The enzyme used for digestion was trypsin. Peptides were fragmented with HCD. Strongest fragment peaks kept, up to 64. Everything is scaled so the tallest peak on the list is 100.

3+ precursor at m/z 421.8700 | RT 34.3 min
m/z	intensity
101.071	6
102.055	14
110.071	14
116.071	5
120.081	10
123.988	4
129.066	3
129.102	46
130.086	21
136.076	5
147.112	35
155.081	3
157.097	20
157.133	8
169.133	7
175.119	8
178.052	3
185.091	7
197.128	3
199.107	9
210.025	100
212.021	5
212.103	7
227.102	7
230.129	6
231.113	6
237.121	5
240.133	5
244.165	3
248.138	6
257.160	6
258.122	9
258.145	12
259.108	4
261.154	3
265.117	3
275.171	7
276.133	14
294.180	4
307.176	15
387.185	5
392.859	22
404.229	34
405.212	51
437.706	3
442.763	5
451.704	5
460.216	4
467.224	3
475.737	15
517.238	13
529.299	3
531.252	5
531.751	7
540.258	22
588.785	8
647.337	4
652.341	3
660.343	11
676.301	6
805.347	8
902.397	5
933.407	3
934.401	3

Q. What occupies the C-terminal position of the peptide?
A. That is lysine (K).

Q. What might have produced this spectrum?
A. SPEFRENEQK
Estimated confidence: 99%

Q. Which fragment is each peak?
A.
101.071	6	immonium Q
102.055	14	immonium E
110.071	14	?
116.071	5	?
120.081	10	immonium F
123.988	4	?
129.066	3	?
129.102	46	y1-H2O
130.086	21	y1-NH3
136.076	5	?
147.112	35	y1
155.081	3	?
157.097	20	a2
157.133	8	?
169.133	7	?
175.119	8	?
178.052	3	?
185.091	7	b2
197.128	3	?
199.107	9	?
210.025	100	?
212.021	5	?
212.103	7	?
227.102	7	?
230.129	6	?
231.113	6	?
237.121	5	?
240.133	5	?
244.165	3	?
248.138	6	?
257.160	6	y2-H2O
258.122	9	?
258.145	12	y2-NH3
259.108	4	?
261.154	3	?
265.117	3	?
275.171	7	y2
276.133	14	?
294.180	4	?
307.176	15	?
387.185	5	y3-NH3
392.859	22	y9+++
404.229	34	?
405.212	51	?
437.706	3	?
442.763	5	?
451.704	5	?
460.216	4	?
467.224	3	y7-NH3++
475.737	15	y7++
517.238	13	?
529.299	3	?
531.252	5	y8-H2O++
531.751	7	y8-H2O++ iso1
540.258	22	y8++
588.785	8	y9++
647.337	4	?
652.341	3	?
660.343	11	?
676.301	6	?
805.347	8	?
902.397	5	?
933.407	3	?
934.401	3	?